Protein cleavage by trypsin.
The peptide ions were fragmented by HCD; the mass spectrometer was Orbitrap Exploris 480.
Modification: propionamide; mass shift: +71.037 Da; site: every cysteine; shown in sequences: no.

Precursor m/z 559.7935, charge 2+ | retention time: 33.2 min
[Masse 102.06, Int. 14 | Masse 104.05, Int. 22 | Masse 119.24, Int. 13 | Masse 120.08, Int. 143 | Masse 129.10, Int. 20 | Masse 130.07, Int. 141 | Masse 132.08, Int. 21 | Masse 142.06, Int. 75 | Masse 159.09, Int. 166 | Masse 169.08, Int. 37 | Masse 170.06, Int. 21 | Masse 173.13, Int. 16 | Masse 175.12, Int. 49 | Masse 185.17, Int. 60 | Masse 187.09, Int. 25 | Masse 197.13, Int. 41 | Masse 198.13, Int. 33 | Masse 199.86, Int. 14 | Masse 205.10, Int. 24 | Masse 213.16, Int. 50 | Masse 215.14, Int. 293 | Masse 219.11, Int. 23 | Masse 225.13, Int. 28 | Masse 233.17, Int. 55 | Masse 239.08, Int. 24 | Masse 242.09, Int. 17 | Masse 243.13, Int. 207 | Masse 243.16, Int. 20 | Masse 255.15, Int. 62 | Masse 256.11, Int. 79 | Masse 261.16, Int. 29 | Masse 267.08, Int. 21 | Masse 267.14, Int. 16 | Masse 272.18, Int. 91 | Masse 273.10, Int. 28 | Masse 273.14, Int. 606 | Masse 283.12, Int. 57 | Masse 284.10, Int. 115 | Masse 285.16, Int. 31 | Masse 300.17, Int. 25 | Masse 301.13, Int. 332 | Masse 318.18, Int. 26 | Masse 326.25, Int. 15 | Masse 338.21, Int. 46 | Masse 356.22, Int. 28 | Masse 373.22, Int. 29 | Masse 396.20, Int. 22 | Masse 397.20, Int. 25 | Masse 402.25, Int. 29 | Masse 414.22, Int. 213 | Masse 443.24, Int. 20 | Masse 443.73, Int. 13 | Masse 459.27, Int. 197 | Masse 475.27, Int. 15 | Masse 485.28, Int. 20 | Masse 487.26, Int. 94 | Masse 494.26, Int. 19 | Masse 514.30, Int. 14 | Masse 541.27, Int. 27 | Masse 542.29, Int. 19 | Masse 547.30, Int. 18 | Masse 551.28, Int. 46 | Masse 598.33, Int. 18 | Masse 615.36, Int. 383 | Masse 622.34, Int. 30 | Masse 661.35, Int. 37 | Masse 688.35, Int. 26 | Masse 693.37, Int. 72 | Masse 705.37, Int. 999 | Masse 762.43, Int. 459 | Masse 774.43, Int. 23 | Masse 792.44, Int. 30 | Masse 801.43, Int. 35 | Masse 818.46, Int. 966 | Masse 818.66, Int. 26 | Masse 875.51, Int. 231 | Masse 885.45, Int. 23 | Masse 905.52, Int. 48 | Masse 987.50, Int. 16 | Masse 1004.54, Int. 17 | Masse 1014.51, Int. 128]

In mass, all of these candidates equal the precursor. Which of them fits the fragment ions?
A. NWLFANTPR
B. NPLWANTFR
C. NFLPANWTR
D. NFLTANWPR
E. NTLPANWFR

The answer is A, NWLFANTPR.

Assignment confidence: confident
Marked peaks: y1 = 175.12, y2 = 272.18, y3 = 373.22, y4 = 487.26, y6 = 705.37, y7 = 818.46, y8 = 1004.54, b2 = 301.13, b3 = 414.22, y2-NH3 = 255.15, y5-NH3 = 541.27, y6-NH3 = 688.35, y7-NH3 = 801.43, y8-NH3 = 987.50, y8-NH3^2 = 494.26, b2-H2O = 283.12, b2-NH3 = 284.10, b3-H2O = 396.20, a2 = 273.14, precursor-NH3^2 = 551.28, int. FA = 219.11, int. LF-CO = 233.17, int. LF = 261.16, int. WL = 300.17, immonium F = 120.08, immonium W = 159.09
Looks chimeric with: LVLVAFGTAAR/2 at m/z 559.35, with b2 = 213.16, b3 = 326.25, y5 = 475.27, y6 = 622.34, y7 = 693.37, y8 = 792.44, y9 = 905.52